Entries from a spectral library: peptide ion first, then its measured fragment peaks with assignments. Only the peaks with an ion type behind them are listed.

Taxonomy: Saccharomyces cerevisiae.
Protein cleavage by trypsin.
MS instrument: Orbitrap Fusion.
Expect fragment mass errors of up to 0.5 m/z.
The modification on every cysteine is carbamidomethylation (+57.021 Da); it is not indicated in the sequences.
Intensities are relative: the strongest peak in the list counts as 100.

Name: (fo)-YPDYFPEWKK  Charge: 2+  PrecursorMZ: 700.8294
[289.18, 9] "b2",[376.20, 16] "a3",[404.15, 46] "b3",[405.18, 14] "b3 iso1",[461.23, 20] "y3",[499.36, 13] "y7 2+"
[539.17, 25] "a4",[567.17, 65] "b4",[605.38, 55] "y9 2+",[687.43, 100] "y5",[834.52, 64] "y6",[835.53, 29] "y6 iso1"
[997.58, 24] "y7",[998.60, 18] "y7 iso1",[1112.58, 10] "y8"
Est. probability: 0.90